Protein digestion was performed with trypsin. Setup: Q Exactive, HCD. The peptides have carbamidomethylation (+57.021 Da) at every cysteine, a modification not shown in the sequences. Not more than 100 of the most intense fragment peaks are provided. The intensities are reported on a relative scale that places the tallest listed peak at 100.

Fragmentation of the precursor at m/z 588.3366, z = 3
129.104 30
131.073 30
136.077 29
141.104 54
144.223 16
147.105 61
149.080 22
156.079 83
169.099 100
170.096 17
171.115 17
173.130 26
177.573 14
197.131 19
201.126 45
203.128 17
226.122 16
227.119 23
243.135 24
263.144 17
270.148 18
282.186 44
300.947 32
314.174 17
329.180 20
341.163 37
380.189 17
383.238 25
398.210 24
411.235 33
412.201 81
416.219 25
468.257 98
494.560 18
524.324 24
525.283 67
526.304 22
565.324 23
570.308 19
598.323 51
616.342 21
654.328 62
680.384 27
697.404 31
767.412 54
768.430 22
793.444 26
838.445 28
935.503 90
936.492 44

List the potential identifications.
ISSIQSIVPALEIANAH (99%)

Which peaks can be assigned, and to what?
169.099	internal PA
468.257	y9++
935.503	y9
156.079	y1
412.201	y4
525.283	y5
654.328	y6
141.104	internal PA-CO
767.412	y7
598.323	b6-H2O
201.126	b2
282.186	internal PAL
341.163	y3
838.445	y8
173.130	a2
383.238	b4-H2O
416.219	internal SSIQ
243.135	internal LE
565.324	y11-H2O++
227.119	y2
616.342	b6
197.131	internal VP
270.148	b3-H2O
263.144	y5++
314.174	internal ALE

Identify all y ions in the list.
y1, y2, y3, y4, y5, y6, y7, y8 and y9.

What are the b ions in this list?
b2 and b6.

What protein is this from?
60 kDa heat shock protein, mitochondrial (HSPD1, P10809), residues 251 to 267.

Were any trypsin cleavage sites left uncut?
No, none.